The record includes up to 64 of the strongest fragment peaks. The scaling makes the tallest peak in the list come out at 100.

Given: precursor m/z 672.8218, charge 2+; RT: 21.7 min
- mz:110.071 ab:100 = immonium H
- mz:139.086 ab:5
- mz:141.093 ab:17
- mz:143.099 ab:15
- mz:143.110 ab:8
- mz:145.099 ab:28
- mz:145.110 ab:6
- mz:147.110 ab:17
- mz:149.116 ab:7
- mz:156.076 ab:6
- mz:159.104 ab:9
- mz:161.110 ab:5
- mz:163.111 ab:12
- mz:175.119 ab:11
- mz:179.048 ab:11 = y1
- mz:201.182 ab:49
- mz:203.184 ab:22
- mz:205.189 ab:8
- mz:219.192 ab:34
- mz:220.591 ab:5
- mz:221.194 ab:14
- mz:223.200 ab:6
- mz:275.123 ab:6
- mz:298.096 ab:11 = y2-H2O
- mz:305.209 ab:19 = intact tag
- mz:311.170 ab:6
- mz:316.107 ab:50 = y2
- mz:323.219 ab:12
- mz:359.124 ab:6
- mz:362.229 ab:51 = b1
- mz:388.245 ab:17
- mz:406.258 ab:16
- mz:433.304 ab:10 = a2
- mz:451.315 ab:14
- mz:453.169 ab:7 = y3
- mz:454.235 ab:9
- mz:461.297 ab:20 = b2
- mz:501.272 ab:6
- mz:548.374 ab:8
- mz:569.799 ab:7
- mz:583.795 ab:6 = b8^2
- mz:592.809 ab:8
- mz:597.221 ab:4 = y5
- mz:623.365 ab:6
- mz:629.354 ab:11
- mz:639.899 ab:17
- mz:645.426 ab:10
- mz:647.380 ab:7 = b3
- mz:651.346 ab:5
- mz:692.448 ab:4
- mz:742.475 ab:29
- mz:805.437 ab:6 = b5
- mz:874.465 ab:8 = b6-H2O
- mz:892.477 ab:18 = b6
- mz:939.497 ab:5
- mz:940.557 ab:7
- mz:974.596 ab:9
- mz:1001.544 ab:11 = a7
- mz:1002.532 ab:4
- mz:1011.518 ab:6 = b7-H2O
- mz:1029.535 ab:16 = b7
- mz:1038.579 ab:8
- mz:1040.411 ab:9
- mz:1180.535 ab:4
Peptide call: (+304.21)-GVWTGSHHC(+57.02) 0.99
Elemental formula: C51[13C]7H85N18[15N]O16S | Precursor mass error: -4.2 ppm | Intensity explained: 41% | Backbone bonds with an ion: 8 of 8 | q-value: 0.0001 | From protein: Putative vitelline membrane outer layer protein 1-like isoform X2 (C7M84_019194, A0A423SFH7) | Protein positions: 40-48 | Taxon: Penaeus vannamei | Measured neutral mass: 1343.629 Da | Order taken from the database: none

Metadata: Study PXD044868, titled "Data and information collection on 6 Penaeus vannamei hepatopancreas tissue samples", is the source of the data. The material is from Penaeus vannamei. Experimental condition: material: hepatopancreas; treatment: white spot syndrome virus infection; time: 12 h post infection. Proteins were subjected to digestion with trypsin. MS instrument: Q Exactive HF.